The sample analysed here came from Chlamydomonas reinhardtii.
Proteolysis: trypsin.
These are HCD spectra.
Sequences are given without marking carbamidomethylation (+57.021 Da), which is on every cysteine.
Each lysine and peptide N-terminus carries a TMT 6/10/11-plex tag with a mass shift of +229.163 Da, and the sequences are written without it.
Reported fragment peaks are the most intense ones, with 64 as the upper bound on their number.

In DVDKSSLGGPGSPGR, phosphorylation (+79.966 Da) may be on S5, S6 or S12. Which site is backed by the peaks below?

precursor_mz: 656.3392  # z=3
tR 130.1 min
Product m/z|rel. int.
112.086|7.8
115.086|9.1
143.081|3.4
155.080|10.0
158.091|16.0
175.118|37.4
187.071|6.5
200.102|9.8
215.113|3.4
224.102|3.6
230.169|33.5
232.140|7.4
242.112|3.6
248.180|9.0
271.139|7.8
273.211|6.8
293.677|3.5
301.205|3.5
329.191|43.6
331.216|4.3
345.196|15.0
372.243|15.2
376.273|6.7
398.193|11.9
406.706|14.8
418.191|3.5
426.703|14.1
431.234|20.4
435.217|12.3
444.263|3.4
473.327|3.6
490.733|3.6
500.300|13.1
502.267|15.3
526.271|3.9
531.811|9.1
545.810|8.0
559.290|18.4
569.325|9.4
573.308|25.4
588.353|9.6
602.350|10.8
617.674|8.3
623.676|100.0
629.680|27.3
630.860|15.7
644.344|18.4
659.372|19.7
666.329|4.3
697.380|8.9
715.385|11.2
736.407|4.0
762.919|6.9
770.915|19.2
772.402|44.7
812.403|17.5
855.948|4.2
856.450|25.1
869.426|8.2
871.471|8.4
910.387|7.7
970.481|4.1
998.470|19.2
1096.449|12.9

Site = S12; peptide = DVDKSSLGGPGS[+79.9663]PGR. The observation of b7++ at 602.350, b8++ at 630.860 and b9++ at 659.372 is consistent with S12 and inconsistent with S6. Localization to S12 is in line with b7++ at 602.350, b8++ at 630.860 and b9++ at 659.372; localization to S5 is not.

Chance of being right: 99%
Fragment annotation:
mz,ion
112.086,immonium R-NH3
158.091,y1-NH3
175.118,y1
215.113,y2-NH3
230.169,whole tag
232.140,y2
329.191,y3
345.196,b1
444.263,b2
545.810,b6++
559.290,b3
602.350,b7++
623.676,precursor-H3PO4+++
630.860,b8++
659.372,b9++
666.329,y8-H3PO4
736.407,b11++
762.919,y14-H3PO4++
770.915,b12-H3PO4++